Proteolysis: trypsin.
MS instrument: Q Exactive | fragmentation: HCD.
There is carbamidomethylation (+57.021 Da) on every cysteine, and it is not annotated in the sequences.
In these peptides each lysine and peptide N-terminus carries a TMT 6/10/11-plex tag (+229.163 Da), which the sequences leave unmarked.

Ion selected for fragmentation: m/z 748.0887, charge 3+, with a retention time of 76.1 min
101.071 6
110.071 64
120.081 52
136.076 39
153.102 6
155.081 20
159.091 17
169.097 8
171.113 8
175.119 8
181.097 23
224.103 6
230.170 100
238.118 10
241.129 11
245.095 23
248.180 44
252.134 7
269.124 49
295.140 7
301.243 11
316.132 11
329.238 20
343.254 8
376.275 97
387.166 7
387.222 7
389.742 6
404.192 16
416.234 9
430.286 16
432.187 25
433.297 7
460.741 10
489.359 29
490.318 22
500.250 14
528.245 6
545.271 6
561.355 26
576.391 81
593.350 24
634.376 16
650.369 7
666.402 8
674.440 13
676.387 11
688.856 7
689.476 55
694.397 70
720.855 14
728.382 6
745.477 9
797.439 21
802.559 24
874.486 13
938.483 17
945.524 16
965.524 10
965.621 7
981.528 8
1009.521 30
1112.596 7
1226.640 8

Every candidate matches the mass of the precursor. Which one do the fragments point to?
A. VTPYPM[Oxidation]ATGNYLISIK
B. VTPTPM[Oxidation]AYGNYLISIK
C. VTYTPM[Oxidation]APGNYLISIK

The answer is C, VTYTPM[Oxidation]APGNYLISIK.

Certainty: 99%
Labelled peaks: [(136.076, "Y immonium"), (230.170, "intact tag"), (269.124, "internal PGN"), (301.243, "a1"), (316.132, "internal PM[Oxidation]A"), (329.238, "b1"), (376.275, "y1"), (430.286, "b2"), (432.187, "internal PGNY"), (489.359, "y2"), (545.271, "internal PGNYL"), (576.391, "y3"), (593.350, "b3"), (666.402, "a4"), (676.387, "b4-H2O"), (689.476, "y4"), (694.397, "b4"), (802.559, "y5"), (874.486, "b6-CH4SO"), (938.483, "b6"), (945.524, "b7-CH4SO"), (965.621, "y6"), (981.528, "a7"), (1009.521, "b7")]